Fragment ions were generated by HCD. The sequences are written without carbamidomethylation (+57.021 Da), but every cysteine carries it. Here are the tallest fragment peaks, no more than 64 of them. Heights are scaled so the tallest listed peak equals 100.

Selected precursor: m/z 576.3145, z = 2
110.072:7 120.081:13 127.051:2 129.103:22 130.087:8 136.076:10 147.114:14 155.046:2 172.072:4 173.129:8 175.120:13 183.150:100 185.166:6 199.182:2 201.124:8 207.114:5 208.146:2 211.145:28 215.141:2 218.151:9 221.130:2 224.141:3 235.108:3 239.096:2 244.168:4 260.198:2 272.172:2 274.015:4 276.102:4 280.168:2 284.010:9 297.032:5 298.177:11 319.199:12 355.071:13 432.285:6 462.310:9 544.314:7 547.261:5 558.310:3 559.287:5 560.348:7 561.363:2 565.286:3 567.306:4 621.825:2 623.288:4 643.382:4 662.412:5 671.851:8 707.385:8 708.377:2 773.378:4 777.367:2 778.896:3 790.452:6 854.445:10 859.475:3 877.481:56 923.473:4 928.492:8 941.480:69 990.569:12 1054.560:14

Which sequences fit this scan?
  PISFM(ox)QLTAK, 99%

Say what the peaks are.
120.081 -> imm. F, 129.103 -> y1-H2O, 130.087 -> y1-NH3, 147.114 -> y1, 183.150 -> a2, 201.124 -> y2-NH3, 207.114 -> int(SF-CO), 211.145 -> b2, 215.141 -> int(LT), 218.151 -> y2, 235.108 -> int(SF), 276.102 -> int(M(ox)Q), 280.168 -> b3-H2O, 298.177 -> b3, 319.199 -> y3, 432.285 -> y4, 544.314 -> prec-CH4SO²⁺, 560.348 -> y5, 567.306 -> prec-H2O²⁺, 643.382 -> y6-CH4SO, 707.385 -> y6, 790.452 -> y7-CH4SO, 854.445 -> y7, 877.481 -> y8-CH4SO, 923.473 -> y8-H2O, 941.480 -> y8, 990.569 -> y9-CH4SO, 1054.560 -> y9

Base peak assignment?
The signal at m/z 183.150 is annotated a2: the first 2 residues (PI), charge 1+, minus CO.

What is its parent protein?
Coatomer subunit beta (COPB1, P53618), residues 670 to 679.

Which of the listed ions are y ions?
y1, y2, y3, y4, y5, y6, y7, y8 and y9.

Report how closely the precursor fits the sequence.
Taking 576.3101 as the calculated m/z, the error equals +7.6 ppm.